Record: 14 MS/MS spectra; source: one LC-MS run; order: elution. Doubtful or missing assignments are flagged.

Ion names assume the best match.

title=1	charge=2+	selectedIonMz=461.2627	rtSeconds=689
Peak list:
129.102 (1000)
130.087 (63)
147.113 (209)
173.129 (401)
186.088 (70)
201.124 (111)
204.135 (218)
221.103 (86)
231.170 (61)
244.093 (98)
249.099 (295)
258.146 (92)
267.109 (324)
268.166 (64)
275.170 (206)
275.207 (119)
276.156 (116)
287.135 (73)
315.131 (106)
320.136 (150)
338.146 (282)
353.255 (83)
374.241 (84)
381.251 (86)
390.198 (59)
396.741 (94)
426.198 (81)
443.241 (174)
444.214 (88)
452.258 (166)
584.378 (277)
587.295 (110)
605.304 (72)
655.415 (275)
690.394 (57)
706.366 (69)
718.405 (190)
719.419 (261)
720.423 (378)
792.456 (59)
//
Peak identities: {"204.135": "y2 +KG", "374.241": "y4 +GL", "584.378": "y6 +PI", "655.415": "y7 +A", "396.741": "y8++ +H", "267.109": "b2 +EH", "338.146": "b3 +A", "605.304": "b6 +PIG", "249.099": "b2-H2O", "320.136": "b3-H2O", "587.295": "b6-H2O", "452.258": "precursor-H2O++", "268.166": "int(PIG)", "381.251": "int(PIGL)"}
Assignment: EHAPIGLKG (confident, 99%)
Bond coverage: 6 of 8; Taxon: Methanococcus maripaludis

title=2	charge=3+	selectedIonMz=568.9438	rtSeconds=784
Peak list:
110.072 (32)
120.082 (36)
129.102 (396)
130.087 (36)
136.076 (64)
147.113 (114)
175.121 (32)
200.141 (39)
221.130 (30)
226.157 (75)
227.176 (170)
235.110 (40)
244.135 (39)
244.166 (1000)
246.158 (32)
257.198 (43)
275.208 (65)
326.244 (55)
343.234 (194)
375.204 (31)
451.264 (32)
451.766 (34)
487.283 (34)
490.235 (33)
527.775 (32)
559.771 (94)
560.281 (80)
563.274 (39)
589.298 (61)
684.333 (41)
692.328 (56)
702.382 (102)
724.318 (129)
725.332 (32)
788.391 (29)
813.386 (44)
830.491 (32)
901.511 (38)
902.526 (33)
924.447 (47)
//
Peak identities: {"147.113": "y1 +K", "275.208": "y2 +K", "684.333": "y5 +YMD", "813.386": "y6 +E", "724.318": "y11++", "257.198": "b2 +KK", "129.102": "b2++", "130.087": "y1-NH3", "120.082": "immonium F", "136.076": "immonium Y"}
Assignment: KKPENFM[Oxidation]EYMDKK picked at isotope +1 (likely, 65%)

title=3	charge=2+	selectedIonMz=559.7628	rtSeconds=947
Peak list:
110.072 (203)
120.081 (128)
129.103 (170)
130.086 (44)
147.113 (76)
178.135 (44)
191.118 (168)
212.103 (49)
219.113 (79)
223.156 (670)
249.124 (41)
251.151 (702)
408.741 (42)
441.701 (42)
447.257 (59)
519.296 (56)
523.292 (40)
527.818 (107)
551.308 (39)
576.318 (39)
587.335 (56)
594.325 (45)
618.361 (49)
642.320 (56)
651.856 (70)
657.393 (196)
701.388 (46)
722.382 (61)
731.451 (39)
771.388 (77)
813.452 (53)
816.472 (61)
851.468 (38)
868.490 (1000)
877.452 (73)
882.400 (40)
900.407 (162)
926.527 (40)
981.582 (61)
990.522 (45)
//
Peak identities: {"147.113": "y1 +K", "642.320": "y6", "900.407": "y8 +EE", "219.113": "b2 +AF", "129.103": "y1-H2O", "130.086": "y1-NH3", "882.400": "y8-H2O", "441.701": "y8-H2O++", "191.118": "a2", "110.072": "immonium H", "120.081": "immonium F"}
Assignment: AFEEAEHASK (possible, 60%)

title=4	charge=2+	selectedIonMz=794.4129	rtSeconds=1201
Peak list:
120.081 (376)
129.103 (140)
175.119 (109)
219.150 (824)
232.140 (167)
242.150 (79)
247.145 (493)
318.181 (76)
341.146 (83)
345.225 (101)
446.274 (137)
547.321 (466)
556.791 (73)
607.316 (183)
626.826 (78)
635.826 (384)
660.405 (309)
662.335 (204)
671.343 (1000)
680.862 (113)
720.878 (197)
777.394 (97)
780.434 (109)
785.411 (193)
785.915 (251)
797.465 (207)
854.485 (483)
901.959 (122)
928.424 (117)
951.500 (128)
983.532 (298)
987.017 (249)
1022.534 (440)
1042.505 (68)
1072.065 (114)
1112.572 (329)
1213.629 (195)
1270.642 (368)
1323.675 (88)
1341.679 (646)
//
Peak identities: {"175.119": "y1 +R", "232.140": "y2 +G", "345.225": "y3 +L", "446.274": "y4 +T", "547.321": "y5 +T", "660.405": "y6 +I", "797.465": "y7 +H", "854.485": "y8 +G", "983.532": "y9 +E", "1112.572": "y10 +E", "556.791": "y10++", "1213.629": "y11 +T", "607.316": "y11++", "1270.642": "y12 +G", "635.826": "y12++", "1341.679": "y13 +A", "671.343": "y13++", "720.878": "y14++ +V", "247.145": "b2 +FV", "318.181": "b3 +A", "928.424": "b9", "780.434": "y7-NH3", "626.826": "y12-H2O++", "1323.675": "y13-H2O", "662.335": "y13-H2O++", "219.150": "a2", "785.411": "precursor-H2O++", "120.081": "immonium F", "785.915": "precursor-H2O++ M+1"}
Assignment: FVAGTEEGHITTLGR (confident, 99%)
Bond coverage: 14 of 14; Taxon: Methanococcus maripaludis

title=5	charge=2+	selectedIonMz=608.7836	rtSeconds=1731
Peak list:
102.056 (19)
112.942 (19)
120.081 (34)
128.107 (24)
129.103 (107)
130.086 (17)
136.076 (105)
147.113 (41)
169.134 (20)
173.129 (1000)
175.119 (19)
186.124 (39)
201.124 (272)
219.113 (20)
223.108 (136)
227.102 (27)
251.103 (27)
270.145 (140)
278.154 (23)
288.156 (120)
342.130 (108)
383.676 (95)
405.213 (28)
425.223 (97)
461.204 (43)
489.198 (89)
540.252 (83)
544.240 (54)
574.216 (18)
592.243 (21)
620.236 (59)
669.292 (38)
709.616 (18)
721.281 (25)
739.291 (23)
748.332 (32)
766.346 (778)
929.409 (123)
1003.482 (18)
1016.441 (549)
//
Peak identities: {"147.113": "y1 +K", "278.154": "y2 +M", "425.223": "y3 +F", "540.252": "y4 +D", "669.292": "y5 +E", "766.346": "y6 +P", "383.676": "y6++", "929.409": "y7 +Y", "1016.441": "y8 +S", "201.124": "b2 +SI", "288.156": "b3 +S", "129.103": "y1-H2O", "130.086": "y1-NH3", "748.332": "y6-H2O", "270.145": "b3-H2O", "173.129": "a2", "223.108": "int(SY-CO)", "227.102": "int(PE)", "251.103": "int(SY)", "342.130": "int(PED)", "489.198": "int(PEDF)", "620.236": "int(PEDFM)", "102.056": "immonium E", "120.081": "immonium F", "136.076": "immonium Y"}
Assignment: SISYPEDFMK (confident, 99%)
Bond coverage: 8 of 9; Taxon: Methanococcus maripaludis

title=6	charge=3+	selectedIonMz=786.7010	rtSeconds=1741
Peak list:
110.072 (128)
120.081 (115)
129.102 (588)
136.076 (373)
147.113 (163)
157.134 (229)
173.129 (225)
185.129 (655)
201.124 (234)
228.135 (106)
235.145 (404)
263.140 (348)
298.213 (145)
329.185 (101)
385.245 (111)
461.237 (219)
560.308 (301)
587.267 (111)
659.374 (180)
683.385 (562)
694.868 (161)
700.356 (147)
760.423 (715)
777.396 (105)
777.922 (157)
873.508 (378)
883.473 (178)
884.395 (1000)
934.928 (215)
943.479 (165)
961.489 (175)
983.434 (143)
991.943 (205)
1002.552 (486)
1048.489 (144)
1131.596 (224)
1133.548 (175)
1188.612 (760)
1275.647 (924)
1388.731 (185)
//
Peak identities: {"961.489": "y8", "1133.548": "y10 +GD", "884.395": "y15++", "934.928": "y16++ +T", "991.943": "y17++ +N", "1048.489": "y18++ +I", "263.140": "b2 +VY", "943.479": "y8-H2O", "983.434": "y17-NH3++", "235.145": "a2", "329.185": "int(INT)", "136.076": "immonium Y"}
Assignment: VYINTPQDYMGDGMKEINNR (probable, 90%)
Bond coverage: 6 of 19; Taxon: Methanococcus maripaludis

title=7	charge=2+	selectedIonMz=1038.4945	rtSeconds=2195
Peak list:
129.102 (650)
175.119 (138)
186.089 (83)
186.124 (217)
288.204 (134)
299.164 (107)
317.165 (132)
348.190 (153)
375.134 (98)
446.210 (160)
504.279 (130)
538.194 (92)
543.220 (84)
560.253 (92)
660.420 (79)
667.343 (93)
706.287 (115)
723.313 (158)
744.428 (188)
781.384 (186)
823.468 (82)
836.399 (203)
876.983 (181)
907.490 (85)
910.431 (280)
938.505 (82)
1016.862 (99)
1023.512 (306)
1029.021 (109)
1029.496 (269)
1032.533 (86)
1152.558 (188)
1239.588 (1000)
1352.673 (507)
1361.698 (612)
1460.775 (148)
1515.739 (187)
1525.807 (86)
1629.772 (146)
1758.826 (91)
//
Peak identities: {"175.119": "y1 +R", "288.204": "y2 +I", "504.279": "y4 +SE", "667.343": "y5 +Y", "781.384": "y6 +N", "910.431": "y7 +E", "1023.512": "y8 +I", "1152.558": "y9 +E", "1239.588": "y10 +S", "1352.673": "y11 +I", "1515.739": "y12 +Y", "1629.772": "y13 +N", "1758.826": "y14 +E", "186.124": "b2 +GK", "317.165": "b3 +M", "446.210": "b4 +E", "560.253": "b5 +N", "723.313": "b6 +Y", "836.399": "b7 +I", "543.220": "b5-NH3", "706.287": "b6-NH3", "375.134": "int(MEN)"}
Assignment: GKMENYISEIENYSEIR picked at isotope +1 (confident, 99%)
Bond coverage: 14 of 16; Taxon: Methanococcus maripaludis

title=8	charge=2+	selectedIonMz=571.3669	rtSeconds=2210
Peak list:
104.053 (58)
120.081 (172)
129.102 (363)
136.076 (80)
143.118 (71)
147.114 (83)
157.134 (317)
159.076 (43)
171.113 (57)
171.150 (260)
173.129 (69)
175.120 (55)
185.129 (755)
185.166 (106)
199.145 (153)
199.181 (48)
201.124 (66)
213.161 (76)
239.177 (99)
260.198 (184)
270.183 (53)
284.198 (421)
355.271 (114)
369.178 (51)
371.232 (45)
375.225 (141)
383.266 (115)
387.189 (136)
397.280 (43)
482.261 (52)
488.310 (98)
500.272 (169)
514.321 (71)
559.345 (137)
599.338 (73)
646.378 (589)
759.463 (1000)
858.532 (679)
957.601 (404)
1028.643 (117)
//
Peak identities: {"147.114": "y1 +K", "260.198": "y2 +I", "375.225": "y3 +D", "488.310": "y4 +L", "559.345": "y5 +A", "646.378": "y6 +S", "759.463": "y7 +L", "858.532": "y8 +V", "957.601": "y9 +V", "1028.643": "y10 +A", "185.129": "b2 +LA", "284.198": "b3 +V", "383.266": "b4 +V", "129.102": "y1-H2O", "371.232": "y7-H2O++", "157.134": "a2", "355.271": "a4", "143.118": "int(AV-CO)", "159.076": "int(SA)", "171.113": "int(AV)", "171.150": "int(VV-CO)", "173.129": "int(LS-CO)", "185.166": "int(VL-CO)", "199.145": "int(VV)", "201.124": "int(LS)", "213.161": "int(VL)", "270.183": "int(AVV)", "387.189": "int(SALD)"}
Assignment: LAVVLSALDIK (confident, 99%)
Bond coverage: 10 of 10; Taxon: Methanococcus maripaludis

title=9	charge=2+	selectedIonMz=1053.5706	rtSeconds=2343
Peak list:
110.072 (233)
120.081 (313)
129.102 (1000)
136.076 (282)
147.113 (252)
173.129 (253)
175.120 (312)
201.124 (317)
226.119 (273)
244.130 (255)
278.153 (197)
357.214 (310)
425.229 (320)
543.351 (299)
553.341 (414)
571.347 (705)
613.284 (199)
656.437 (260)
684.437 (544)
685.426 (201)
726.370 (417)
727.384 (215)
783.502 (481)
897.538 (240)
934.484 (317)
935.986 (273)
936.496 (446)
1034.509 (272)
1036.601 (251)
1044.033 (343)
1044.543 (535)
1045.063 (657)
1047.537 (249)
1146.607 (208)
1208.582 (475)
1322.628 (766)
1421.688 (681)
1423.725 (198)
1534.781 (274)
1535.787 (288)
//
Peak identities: {"147.113": "y1 +K", "278.153": "y2 +M", "613.284": "y5 +GMF", "726.370": "y6 +L", "1208.582": "y12", "1322.628": "y13 +N", "1421.688": "y14 +V", "1534.781": "y15 +I", "244.130": "b2 +KD", "357.214": "b3 +L", "571.347": "b5 +TI", "684.437": "b6 +I", "783.502": "b7 +V", "897.538": "b8 +N", "129.102": "y1-H2O", "226.119": "b2-H2O", "553.341": "b5-H2O", "1036.601": "b10-NH3", "543.351": "a5", "656.437": "a6", "1044.543": "precursor-NH3++", "120.081": "immonium F", "1535.787": "y15 M+1"}
Assignment: KDLTIIVNGVPGGDLGMFMK picked at isotope +1 (confident, 99%)
Bond coverage: 10 of 19; Taxon: Methanococcus maripaludis

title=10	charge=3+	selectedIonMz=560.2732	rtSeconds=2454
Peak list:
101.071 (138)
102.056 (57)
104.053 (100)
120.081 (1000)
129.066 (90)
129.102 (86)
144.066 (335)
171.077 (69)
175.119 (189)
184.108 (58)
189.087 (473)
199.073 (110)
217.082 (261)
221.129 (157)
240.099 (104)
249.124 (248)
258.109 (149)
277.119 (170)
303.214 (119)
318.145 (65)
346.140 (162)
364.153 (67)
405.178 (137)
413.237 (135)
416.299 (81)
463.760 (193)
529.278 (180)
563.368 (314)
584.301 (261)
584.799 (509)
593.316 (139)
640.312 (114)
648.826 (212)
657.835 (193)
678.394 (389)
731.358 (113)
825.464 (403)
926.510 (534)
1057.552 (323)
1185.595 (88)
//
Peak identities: {"175.119": "y1 +R", "303.214": "y2 +K", "416.299": "y3 +I", "563.368": "y4 +F", "678.394": "y5 +D", "825.464": "y6 +F", "413.237": "y6++", "926.510": "y7 +T", "463.760": "y7++", "1057.552": "y8 +M", "529.278": "y8++", "593.316": "y9++ +Q", "657.835": "y10++ +E", "731.358": "y11++ +F", "217.082": "b2 +DT", "364.153": "b3 +F", "584.301": "y9-H2O++", "584.799": "y9-NH3++", "648.826": "y10-H2O++", "199.073": "b2-H2O", "346.140": "b3-H2O", "189.087": "a2", "221.129": "int(TF-CO)", "240.099": "int(EQ-H2O)", "249.124": "int(TF)", "258.109": "int(EQ)", "277.119": "int(FE)", "405.178": "int(FEQ)", "101.071": "immonium Q", "102.056": "immonium E", "104.053": "immonium M", "120.081": "immonium F"}
Assignment: DTFEQMTFDFIKR picked at isotope +1 (probable, 95%)
Bond coverage: 11 of 12; Taxon: Methanococcus maripaludis

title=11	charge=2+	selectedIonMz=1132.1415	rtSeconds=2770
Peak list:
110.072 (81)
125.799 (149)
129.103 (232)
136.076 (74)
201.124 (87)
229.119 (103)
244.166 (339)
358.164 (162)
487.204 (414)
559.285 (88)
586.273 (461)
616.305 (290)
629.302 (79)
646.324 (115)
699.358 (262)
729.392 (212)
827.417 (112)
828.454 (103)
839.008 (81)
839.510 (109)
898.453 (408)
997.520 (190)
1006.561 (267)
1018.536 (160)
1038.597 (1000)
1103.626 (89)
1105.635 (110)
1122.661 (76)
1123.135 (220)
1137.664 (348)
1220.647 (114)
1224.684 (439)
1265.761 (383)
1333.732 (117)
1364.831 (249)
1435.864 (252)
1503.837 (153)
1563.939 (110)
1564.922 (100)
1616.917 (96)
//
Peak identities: {"244.166": "y2 +PK", "559.285": "y6", "616.305": "y7 +G", "729.392": "y8 +I", "828.454": "y9 +V", "1038.597": "y11 +PL", "1137.664": "y12 +V", "1265.761": "y13 +K", "1364.831": "y14 +V", "1435.864": "y15 +A", "1563.939": "y16 +Q", "839.008": "y17++ +L", "229.119": "b2 +DL", "358.164": "b3 +E", "487.204": "b4 +E", "586.273": "b5 +V", "699.358": "b6 +L", "827.417": "b7 +Q", "898.453": "b8 +A", "997.520": "b9 +V", "1224.684": "b11 +KV", "129.103": "y1-H2O", "201.124": "a2", "1123.135": "precursor-NH3++", "839.510": "y17++ M+1"}
Assignment: DLEEVLQAVKVPLVIGGSGNPK picked at isotope +1 (confident, 99%)
Bond coverage: 15 of 21; Taxon: Methanococcus maripaludis

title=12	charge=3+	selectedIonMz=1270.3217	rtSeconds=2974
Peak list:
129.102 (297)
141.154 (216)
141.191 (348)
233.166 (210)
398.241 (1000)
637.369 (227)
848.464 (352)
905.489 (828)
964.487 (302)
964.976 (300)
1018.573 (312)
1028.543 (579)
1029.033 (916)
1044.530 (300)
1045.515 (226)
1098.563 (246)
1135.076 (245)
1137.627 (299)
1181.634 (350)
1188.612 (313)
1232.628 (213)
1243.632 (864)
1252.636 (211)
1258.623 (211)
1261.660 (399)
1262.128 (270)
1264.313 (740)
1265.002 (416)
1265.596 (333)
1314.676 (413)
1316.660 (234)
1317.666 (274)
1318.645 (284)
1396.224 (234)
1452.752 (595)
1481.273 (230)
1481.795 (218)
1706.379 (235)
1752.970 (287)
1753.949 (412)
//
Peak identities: {"398.241": "y4", "637.369": "y7 +PAA", "848.464": "y9 +PN", "905.489": "y10 +G", "1018.573": "y11 +I", "1181.634": "y12 +Y", "1752.970": "y17", "964.976": "b17++", "1029.033": "b18++ +K", "1135.076": "b20++ +PD", "1314.676": "b23++ +FIV", "1396.224": "b24++ +Y", "1452.752": "b25++ +I", "1481.273": "b26++ +G", "1706.379": "b31++", "129.102": "y1-H2O", "1753.949": "y32-NH3++", "1264.313": "precursor-H2O+++"}
Assignment: MGPEQ[Deamidated]VEEVAKKMVEEIKPDFIVYIGPNPAAPGPK (likely, 70%)

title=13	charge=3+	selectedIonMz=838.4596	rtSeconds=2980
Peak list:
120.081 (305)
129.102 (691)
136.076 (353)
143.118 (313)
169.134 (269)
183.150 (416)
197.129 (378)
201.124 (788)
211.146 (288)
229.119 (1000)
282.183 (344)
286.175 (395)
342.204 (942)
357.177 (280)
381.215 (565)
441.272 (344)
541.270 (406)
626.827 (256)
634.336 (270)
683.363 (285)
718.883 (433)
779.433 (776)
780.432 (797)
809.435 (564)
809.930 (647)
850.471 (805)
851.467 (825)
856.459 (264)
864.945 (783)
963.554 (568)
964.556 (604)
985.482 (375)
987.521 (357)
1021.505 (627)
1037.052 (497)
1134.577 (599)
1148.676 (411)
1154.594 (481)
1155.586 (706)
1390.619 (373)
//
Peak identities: {"381.215": "y3 +YAK", "809.435": "y14++", "987.521": "y17++ +DLQ", "1037.052": "y18++ +V", "229.119": "b2 +DI", "342.204": "b3 +L", "441.272": "b4 +V", "129.102": "y1-H2O", "864.945": "y15-NH3++", "201.124": "a2", "357.177": "int(DLQ)", "136.076": "immonium Y", "809.930": "y14++ M+1"}
Assignment: DILVVDLQPVEDEINKLAQYAK (possible, 40%)

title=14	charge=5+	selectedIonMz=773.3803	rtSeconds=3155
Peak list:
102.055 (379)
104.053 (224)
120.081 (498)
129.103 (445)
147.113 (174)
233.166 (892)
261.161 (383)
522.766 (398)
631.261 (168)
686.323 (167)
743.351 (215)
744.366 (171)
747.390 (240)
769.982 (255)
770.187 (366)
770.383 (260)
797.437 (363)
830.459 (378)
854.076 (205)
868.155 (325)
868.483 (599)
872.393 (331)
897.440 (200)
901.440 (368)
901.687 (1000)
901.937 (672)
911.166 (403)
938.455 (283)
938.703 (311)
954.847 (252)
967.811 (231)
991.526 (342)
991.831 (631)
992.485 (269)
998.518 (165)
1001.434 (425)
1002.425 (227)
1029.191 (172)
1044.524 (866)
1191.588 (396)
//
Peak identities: {"147.113": "y1 +K", "1044.524": "y9", "522.766": "y9++", "1191.588": "y10 +F", "830.459": "y14++", "967.811": "y24+++", "1029.191": "y26+++ +LA", "261.161": "b2 +IF", "129.103": "y1-H2O", "233.166": "a2", "769.982": "precursor-NH3^5", "102.055": "immonium E", "120.081": "immonium F", "770.187": "precursor-NH3^5 M+1", "770.383": "precursor-NH3^5 M+2"}
Assignment: IFTGDDELADELDSRFLIDINKLFPEEQAETLK plus a calcium ion in place of two protons (+37.947 Da), site not determined (unlikely, 20%); or IFTGDDELADELDSRFLIDINKLFPEEQAETIK and a calcium ion in place of two protons (+37.947 Da), position not fixed by the fragments (unlikely, 20%)

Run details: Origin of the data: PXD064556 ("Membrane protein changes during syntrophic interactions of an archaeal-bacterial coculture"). Species in the dataset: Nitratidesulfovibrio vulgaris str. Hildenborough and Methanococcus maripaludis S2. Sample conditions: treatment: monoculture; material: whole cells; medium: CCMA medium, anaerobic, 37 °C; time: stationary phase. Enzymatic digestion was performed using trypsin. The mass spectrometer used was Orbitrap Exploris 480, with HCD as the fragmentation method.